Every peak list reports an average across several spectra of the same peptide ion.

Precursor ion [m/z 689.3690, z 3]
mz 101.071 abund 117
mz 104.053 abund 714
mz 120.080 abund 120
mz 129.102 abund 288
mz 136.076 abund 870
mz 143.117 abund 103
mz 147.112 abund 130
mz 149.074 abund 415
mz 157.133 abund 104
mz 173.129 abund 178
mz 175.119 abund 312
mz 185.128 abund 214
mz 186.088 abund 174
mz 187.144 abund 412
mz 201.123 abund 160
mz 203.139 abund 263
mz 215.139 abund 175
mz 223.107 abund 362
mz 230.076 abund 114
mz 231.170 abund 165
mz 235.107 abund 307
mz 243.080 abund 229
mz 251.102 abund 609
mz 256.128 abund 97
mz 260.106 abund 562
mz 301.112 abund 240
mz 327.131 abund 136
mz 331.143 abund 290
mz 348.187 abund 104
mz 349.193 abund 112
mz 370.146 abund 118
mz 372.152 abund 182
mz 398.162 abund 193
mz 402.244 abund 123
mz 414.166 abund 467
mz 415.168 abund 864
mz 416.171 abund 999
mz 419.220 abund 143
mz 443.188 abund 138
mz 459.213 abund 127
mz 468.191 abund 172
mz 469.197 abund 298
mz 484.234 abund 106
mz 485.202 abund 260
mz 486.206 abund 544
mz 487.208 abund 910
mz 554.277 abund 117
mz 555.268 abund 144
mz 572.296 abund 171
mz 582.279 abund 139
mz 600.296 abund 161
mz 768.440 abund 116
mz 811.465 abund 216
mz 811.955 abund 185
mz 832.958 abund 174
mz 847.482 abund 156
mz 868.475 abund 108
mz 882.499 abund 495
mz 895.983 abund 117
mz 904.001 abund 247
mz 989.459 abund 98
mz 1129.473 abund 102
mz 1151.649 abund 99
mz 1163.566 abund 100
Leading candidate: MQAASGQLQQSHLLK(carb)QVR
Reliability: 90%
Formula: C86H148N30O27S; Theoretical neutral mass: 2065.0851 Da; Intensity explained: 17%; Taxon: Escherichia coli; Order taken from the database: M1-Q2, A4-Q9, Q10-K15, Q16-V17
Peak annotations: imm(M) = 104.053 | b2 = 260.106 | y1 = 175.119 | b3 = 331.143 | y16++ = 904.001 | b2-NH3 = 243.080 | y3 = 402.244 | imm(Q) = 101.071 | y15++ = 868.475 | y9 = 1151.649

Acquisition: The sample comes from Escherichia coli. Fragmentation = HCD.